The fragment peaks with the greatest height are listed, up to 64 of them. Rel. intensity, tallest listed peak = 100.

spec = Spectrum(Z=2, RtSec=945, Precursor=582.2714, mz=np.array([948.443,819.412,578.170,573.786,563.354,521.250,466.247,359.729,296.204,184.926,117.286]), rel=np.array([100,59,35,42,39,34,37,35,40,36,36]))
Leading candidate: SQEEVDGLMR [low]
Neutral mass: 1162.528 Da
Assignments: 819.412 y7, 948.443 y8 +E

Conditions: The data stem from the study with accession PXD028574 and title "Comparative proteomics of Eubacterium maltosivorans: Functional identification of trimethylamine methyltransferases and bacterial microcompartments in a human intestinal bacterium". Sample origin: Eubacterium maltosivorans. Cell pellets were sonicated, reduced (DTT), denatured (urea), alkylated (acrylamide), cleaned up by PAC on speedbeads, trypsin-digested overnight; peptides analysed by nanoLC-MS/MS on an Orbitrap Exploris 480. Sample details: material: cells; medium: basal medium with 2.5 g/L peptone and 2.5 g/L yeast extract; treatment: betaine; dose: 20 mM; time: late exponential phase. Protease for the digest: trypsin. The spectra come from Orbitrap Exploris 480, and fragmentation was by HCD.